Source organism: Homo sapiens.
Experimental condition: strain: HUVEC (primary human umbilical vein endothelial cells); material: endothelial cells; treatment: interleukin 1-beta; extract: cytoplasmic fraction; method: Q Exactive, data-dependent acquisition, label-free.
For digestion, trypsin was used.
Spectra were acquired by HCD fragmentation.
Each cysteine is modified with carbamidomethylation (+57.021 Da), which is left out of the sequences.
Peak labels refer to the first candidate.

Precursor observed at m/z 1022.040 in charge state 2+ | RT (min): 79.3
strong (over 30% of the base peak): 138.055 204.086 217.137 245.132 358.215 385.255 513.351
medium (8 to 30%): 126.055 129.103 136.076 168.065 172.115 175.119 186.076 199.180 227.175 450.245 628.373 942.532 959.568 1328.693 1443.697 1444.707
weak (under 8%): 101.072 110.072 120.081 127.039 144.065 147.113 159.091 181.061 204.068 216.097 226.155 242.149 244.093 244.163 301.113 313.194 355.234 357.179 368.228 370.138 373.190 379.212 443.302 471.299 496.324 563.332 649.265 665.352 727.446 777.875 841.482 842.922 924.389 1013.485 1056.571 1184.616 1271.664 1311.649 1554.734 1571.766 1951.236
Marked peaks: 175.119 -> y1 +R, 385.255 -> y3 +PL, 513.351 -> y4 +K, 628.373 -> y5 +D, 727.446 -> y6 +V, 841.482 -> y7 +N, 942.532 -> y8 +T, 1056.571 -> y9 +N, 1184.616 -> y10 +Q, 1271.664 -> y11 +S, 1328.693 -> y12 +G, 1443.697 -> y13 +D, 1571.766 -> y14 +Q, 842.922 -> y15++ +I, 245.132 -> b2 +MI, 358.215 -> b3 +L, 471.299 -> b4 +I, 368.228 -> y3-NH3, 496.324 -> y4-NH3, 1311.649 -> y12-NH3, 1554.734 -> y14-NH3, 777.875 -> y14-NH3++, 217.137 -> a2, 443.302 -> a4, 199.180 -> int(IL-CO), 216.097 -> int(SQ), 226.155 -> int(KP), 227.175 -> int(IL), 242.149 -> int(IQ), 244.093 -> int(QD), 301.113 -> int(QDG), 355.234 -> int(LIQ), 101.072 -> imm. Q, 1444.707 -> y13 isotope
Peptide candidates:
  MILIQDGSQNTNVDKPLR picked at isotope +1 (prob. 90%)
PTMs: none
Molecular formula: C86H148N26O29S
Bond coverage: 15 of 17
Stretches of unproven order: M1-I2, P16-L17